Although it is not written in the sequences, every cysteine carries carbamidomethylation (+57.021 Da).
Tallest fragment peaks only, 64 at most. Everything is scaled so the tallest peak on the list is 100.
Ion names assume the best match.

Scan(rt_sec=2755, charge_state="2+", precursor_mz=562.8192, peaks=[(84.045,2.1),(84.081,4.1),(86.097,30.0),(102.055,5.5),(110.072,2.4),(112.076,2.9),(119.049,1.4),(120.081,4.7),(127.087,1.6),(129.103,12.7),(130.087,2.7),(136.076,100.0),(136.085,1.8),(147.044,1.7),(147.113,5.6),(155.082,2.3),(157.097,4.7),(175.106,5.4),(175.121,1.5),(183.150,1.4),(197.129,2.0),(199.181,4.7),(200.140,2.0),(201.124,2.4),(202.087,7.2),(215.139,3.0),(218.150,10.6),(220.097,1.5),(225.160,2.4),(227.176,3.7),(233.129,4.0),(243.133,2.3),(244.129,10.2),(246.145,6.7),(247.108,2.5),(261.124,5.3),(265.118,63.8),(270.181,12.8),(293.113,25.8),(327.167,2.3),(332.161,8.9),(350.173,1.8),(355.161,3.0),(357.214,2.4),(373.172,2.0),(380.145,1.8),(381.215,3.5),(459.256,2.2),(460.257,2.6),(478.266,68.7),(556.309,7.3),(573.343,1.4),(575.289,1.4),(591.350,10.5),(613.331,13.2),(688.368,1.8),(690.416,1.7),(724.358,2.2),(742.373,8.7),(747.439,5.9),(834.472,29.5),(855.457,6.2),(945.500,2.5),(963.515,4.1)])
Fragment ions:
y1 +K 147.11
y5 459.26
y6 +P 556.31
y7 +G 613.33
y8 +E 742.37
y9 +L 855.46
b2 +GV 157.10
b3 +I 270.18
y1-NH3 130.09
y8-H2O 724.36
a2 129.10
immonium E-H2O 84.05
immonium K-NH3 84.08
immonium L/I 86.10
immonium E 102.06
Top hit: GVILEGPPGTGK (0.99)
PTMs: none
Theoretical neutral mass: 1123.6237 Da
Precursor mass error: +0.1 ppm
Matched intensity: 21%
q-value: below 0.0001
Measured neutral mass: 1123.624 Da
Residues the ladder does not order: G1-V2, P8-G11
Further peaks fit a co-eluting peptide: YESGVIPYAK (2+, m/z 563.79): y2 218.15, b2 293.11, b3 380.15, y3 381.22, y4 478.27, y5 591.35, y6 690.42, y7 747.44, y8 834.47, y9 963.52

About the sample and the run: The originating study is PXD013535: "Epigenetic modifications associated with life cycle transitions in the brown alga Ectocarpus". Organism of origin: Ectocarpus siliculosus. The sample: strain: Ec32; material: histones from isolated nuclei; extract: acid-extracted histones, SDS-PAGE gel band, protease digest. The digest was prepared with trypsin. The peptide ions were fragmented by HCD; the mass spectrometer was Q Exactive HF-X.